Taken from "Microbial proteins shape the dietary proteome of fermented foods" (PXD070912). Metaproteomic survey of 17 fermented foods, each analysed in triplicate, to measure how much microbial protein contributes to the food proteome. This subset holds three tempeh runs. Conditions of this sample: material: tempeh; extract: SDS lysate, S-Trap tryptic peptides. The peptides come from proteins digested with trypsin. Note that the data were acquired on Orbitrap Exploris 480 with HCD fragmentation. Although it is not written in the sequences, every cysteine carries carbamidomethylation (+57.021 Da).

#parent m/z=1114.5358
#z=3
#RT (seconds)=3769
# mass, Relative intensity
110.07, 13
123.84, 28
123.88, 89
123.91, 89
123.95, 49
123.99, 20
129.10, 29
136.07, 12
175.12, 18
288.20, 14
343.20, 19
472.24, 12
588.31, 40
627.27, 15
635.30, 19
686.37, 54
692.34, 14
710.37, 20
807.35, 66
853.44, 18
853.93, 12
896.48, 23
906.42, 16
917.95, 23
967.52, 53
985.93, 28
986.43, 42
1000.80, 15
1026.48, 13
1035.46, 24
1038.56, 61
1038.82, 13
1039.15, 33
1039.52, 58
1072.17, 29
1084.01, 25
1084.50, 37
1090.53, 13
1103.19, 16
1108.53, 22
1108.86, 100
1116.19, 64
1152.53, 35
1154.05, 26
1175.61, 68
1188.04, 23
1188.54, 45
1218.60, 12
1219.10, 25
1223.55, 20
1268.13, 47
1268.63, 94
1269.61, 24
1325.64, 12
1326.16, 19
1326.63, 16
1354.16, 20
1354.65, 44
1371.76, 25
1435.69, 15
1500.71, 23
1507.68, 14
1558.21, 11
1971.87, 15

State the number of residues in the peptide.
It has 30 residues.

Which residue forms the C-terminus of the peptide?
Arginine, symbol R.

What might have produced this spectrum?
KVDEYGN(deam)VEKQTDEYGNPVHAASVTYVATR
Confidence in the match: 99%
Lower-ranked matches: nothing close

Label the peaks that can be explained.
175.12 y1, 710.37 y6, 896.48 y8, 967.52 y9, 1038.56 y10, 1175.61 y11, 588.31 y11++, 1371.76 y13, 686.37 y13++, 853.44 y16++, 917.95 y17++, 1154.05 y21++, 1218.60 y22++, 1268.13 y23++, 1325.64 y24++, 1354.16 y25++, 1435.69 y26++, 343.20 b3, 472.24 b4, 635.30 b5, 692.34 b6, 807.35 b7, 906.42 b8, 1035.46 b9, 1507.68 b13, 985.93 b17++, 1084.01 b19++, 1152.53 b20++, 1188.04 b21++, 1223.55 b22++, 1108.53 precursor-H2O+++, 1108.86 precursor-NH3+++, 110.07 H immonium, 136.07 Y immonium, 986.43 b17++ M+1, 1188.54 b21++ M+1, 1219.10 y22++ M+1, 1268.63 y23++ M+1

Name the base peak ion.
The annotation at m/z 1108.86 is precursor-NH3+++, which stands for the whole peptide after loss of ammonia.

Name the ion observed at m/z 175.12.
That's y1 at m/z 175.12, in other words the last residue (R), charge 1+.